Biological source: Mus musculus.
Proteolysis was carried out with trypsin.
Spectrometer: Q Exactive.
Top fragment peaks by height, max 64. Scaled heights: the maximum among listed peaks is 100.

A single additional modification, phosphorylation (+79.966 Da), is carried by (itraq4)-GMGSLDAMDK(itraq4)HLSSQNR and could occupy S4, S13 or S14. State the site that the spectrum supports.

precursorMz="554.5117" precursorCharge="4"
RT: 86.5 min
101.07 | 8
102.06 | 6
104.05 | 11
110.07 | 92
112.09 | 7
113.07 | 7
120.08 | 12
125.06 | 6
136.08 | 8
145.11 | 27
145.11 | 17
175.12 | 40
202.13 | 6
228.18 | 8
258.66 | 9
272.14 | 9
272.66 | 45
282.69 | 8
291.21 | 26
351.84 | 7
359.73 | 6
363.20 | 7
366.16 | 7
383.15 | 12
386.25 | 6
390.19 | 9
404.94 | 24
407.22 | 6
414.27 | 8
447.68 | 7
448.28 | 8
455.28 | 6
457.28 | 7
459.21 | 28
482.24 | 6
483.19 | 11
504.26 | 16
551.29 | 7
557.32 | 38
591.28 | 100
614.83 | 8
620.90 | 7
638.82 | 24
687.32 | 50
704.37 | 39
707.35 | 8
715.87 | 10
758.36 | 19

Assigned site S4: (itraq4)-GMGS(ph)LDAMDK(itraq4)HLSSQNR. For y8²⁺ at 557.32, y5 at 591.28 and y6 at 704.37, S4 gives a match and placement on S13 gives none. ion(s): y8²⁺ at 557.32, y5 at 591.28 and y6 at 704.37 | fits: S4 | does not fit: S14.

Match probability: 99%
Assigned peaks: 101.07 = immonium Q, 104.05 = immonium M, 110.07 = immonium H, 112.09 = immonium R-NH3, 145.11 = whole tag, 175.12 = y1, 202.13 = b1, 272.14 = y2-NH3, 390.19 = b3, 459.21 = b4-H3PO4, 504.26 = y4, 557.32 = y8²⁺, 591.28 = y5, 614.83 = y9²⁺, 638.82 = b10-H3PO4²⁺, 687.32 = b6-H3PO4, 704.37 = y6, 707.35 = b11-H3PO4²⁺, 715.87 = y11²⁺, 758.36 = b7-H3PO4